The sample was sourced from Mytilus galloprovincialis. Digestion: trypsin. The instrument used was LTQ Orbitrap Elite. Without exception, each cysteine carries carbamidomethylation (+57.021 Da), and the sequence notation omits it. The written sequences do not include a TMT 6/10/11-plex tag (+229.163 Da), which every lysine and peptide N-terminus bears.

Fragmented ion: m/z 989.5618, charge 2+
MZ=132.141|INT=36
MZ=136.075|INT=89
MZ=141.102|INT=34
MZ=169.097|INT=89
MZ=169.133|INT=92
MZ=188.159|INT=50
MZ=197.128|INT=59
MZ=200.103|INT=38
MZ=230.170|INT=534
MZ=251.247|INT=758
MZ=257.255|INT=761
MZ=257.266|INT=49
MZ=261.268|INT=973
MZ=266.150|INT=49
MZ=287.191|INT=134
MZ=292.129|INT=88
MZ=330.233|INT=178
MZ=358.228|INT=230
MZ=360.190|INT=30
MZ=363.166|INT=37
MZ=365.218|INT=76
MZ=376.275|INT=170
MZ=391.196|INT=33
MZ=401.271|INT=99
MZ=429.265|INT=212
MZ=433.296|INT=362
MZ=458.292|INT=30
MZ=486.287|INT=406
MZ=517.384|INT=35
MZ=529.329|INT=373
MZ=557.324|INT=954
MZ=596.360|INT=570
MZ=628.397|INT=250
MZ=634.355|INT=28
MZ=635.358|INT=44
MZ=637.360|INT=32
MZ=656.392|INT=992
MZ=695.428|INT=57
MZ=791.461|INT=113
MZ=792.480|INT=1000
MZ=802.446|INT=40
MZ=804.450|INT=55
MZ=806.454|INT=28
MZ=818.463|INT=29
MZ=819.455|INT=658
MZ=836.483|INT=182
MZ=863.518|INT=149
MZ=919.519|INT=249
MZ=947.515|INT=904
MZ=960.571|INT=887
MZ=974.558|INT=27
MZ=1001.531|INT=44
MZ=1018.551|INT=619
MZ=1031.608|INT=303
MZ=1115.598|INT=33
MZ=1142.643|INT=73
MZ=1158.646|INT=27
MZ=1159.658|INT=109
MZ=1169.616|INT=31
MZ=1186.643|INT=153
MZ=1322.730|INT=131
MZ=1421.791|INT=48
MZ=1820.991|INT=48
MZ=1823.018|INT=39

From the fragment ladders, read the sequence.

Charge 2+ and m/z 989.5618 put the neutral mass of the precursor at 1977.109 Da.

Reading from the C-terminal end, the y series starts at water plus a proton (19.018):
y1 376.275: +357.257 = K(+229.16)
y2 433.296: +57.021 = G
y3 596.360: +163.064 = Y
y4 695.428: +99.068 = V
y5 792.480: +97.052 = P
y6 863.518: +71.038 = A
y7 960.571: +97.053 = P
y8 1031.608: +71.037 = A
y9 1159.658: +128.050 = Q
y10 1322.730: +163.072 = Y
y11 1421.791: +99.061 = V
From the end of the y ladder to the whole peptide (MH+): 556.33 = a gap that this step does not resolve

b ladder as read from the N-terminus, with a proton (1.007) as the base:
b1 287.191: +286.184 = G with the terminal +229.16
b2 358.228: +71.037 = A
b3 429.265: +71.037 = A
b4 486.287: +57.022 = G
b5 557.324: +71.037 = A
b6 656.392: +99.068 = V
b7 819.455: +163.063 = Y
b8 947.515: +128.060 = Q
b9 1018.551: +71.036 = A
b10 1115.598: +97.047 = P
b11 1186.643: +71.045 = A

Assigned peptide GAAGAVYQAPAPVYGK, theoretical mass 1977.109 Da.

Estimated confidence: 0.99
Ion assignments: 376.275 = y1, 433.296 = y2, 596.360 = y3, 695.428 = y4, 792.480 = y5, 863.518 = y6, 960.571 = y7, 1031.608 = y8, 1159.658 = y9, 1322.730 = y10, 1421.791 = y11, 287.191 = b1, 358.228 = b2, 429.265 = b3, 486.287 = b4, 557.324 = b5, 656.392 = b6, 819.455 = b7, 947.515 = b8, 1018.551 = b9, 1115.598 = b10, 1186.643 = b11, 1142.643 = y9-NH3, 1001.531 = b9-NH3, 1169.616 = b11-NH3, 330.233 = a2, 401.271 = a3, 458.292 = a4, 529.329 = a5, 628.397 = a6, 791.461 = a7, 919.519 = a8, 1158.646 = a11, 141.102 = internal AP-CO, 169.097 = internal AP, 169.133 = internal PV-CO, 197.128 = internal PV, 200.103 = internal QA, 266.150 = internal PAP, 292.129 = internal YQ, 360.190 = internal PVY, 363.166 = internal YQA, 365.218 = internal PAPV, 391.196 = internal VYQ, 136.075 = imm(Y), 230.170 = whole tag